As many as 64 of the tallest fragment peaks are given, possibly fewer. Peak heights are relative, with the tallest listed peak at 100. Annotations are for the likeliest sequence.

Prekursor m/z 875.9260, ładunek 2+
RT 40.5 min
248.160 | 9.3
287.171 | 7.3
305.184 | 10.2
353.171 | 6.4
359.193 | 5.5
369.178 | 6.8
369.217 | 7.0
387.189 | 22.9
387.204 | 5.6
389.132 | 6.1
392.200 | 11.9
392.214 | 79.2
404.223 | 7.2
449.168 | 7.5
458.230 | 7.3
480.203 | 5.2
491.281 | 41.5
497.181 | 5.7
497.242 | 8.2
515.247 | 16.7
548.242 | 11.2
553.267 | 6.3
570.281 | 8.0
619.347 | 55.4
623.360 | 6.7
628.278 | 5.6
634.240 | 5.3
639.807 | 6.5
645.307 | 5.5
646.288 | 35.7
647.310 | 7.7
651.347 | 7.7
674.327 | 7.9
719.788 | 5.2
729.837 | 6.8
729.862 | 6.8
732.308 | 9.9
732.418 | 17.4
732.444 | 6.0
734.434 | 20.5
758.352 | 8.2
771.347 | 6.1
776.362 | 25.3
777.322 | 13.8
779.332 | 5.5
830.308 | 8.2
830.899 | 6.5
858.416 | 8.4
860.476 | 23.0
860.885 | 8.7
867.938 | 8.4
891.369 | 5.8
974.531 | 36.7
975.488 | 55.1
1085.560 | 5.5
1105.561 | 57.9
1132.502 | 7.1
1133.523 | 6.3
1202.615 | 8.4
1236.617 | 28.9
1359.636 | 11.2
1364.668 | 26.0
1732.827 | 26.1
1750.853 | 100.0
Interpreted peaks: 248.160 = y2 +TK, 305.184 = y3 +G, 392.214 = y4 +S, 491.281 = y5 +V, 619.347 = y6 +Q, 732.418 = y7 +L, 860.476 = y8 +Q, 974.531 = y9 +N, 1105.561 = y10 +M, 1236.617 = y11 +M, 1364.668 = y12 +Q, 387.189 = b4, 515.247 = b5 +Q, 646.288 = b6 +M, 777.322 = b7 +M, 891.369 = b8 +N, 1132.502 = b10 +QL, 1359.636 = b12 +QV, 287.171 = y3-H2O, 674.327 = y12-NH3^2+, 369.178 = b4-H2O, 497.242 = b5-H2O, 628.278 = b6-H2O, 359.193 = a4, 1750.853 = p
Interpretation: GSLEQMMNQLQVSGTK (99%)
Precursor error: -0.9 ppm | Order not fixed by the main ion series: G1-E4, T15-K16

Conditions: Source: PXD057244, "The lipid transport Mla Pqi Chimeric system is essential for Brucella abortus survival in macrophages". The sample was obtained from Brucella abortus. Conditions of this sample: material: cell lysate; extract: Strep-tag affinity pull-down of MpcA (MagStrep XT beads). Proteolysis was carried out with trypsin. The mass spectrometer was timsTOF Pro.